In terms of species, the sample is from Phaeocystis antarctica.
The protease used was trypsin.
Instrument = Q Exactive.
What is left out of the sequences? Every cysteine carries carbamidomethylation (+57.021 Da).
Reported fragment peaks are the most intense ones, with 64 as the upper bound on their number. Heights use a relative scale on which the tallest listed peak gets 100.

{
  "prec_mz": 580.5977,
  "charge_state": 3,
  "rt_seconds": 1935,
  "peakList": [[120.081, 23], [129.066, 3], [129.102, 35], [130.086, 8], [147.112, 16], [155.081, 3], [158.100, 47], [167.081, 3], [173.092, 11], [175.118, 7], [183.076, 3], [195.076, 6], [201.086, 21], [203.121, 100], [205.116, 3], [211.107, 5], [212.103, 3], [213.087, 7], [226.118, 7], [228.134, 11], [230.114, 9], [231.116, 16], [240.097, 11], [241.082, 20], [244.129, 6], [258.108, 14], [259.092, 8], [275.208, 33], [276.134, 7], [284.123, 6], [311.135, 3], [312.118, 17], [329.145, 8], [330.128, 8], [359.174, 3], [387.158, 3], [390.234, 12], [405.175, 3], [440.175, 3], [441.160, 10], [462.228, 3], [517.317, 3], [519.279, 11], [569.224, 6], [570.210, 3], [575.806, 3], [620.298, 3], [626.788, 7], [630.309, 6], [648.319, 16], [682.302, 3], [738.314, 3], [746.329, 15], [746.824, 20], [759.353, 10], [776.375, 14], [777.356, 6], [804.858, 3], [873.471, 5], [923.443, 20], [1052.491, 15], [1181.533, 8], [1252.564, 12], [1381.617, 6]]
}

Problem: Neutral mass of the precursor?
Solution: The m/z less the proton mass (1.00728), all multiplied by 3, is 1738.771 Da.

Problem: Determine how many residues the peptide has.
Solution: The peptide has 14 residues.

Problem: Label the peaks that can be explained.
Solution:
* 147.112 = y1 +K
* 275.208 = y2 +K
* 390.234 = y3 +D
* 519.279 = y4 +E
* 648.319 = y5 +E
* 776.375 = y6 +Q
* 923.443 = y7 +F
* 462.228 = y7²⁺
* 1052.491 = y8 +E
* 1181.533 = y9 +E
* 1252.564 = y10 +A
* 626.788 = y10²⁺
* 1381.617 = y11 +E
* 231.116 = b2 +MV
* 359.174 = b3 +Q
* 129.102 = y1-H2O
* 130.086 = y1-NH3
* 630.309 = y5-H2O
* 759.353 = y6-NH3
* 682.302 = y11-H2O²⁺
* 746.329 = y12-H2O²⁺
* 746.824 = y12-NH3²⁺
* 203.121 = a2
* 173.092 = internal EA-CO
* 183.076 = internal EA-H2O
* 201.086 = internal EA
* 228.134 = internal VQ
* 230.114 = internal QE-CO
* 240.097 = internal QE-H2O
* 241.082 = internal EE-H2O
* 244.129 = internal DK
* 258.108 = internal QE
* 259.092 = internal EE
* 276.134 = internal FQ
* 311.135 = internal QEA-H2O
* 312.118 = internal EAE-H2O
* 329.145 = internal QEA
* 330.128 = internal EAE
* 405.175 = internal EFQ
* 120.081 = imm. F

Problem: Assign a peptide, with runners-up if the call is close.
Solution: MVQEAEEFQEEDKK (99%)

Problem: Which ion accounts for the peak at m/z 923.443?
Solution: It is y7 at m/z 923.443: the last 7 residues (FQEEDKK), charge 1+.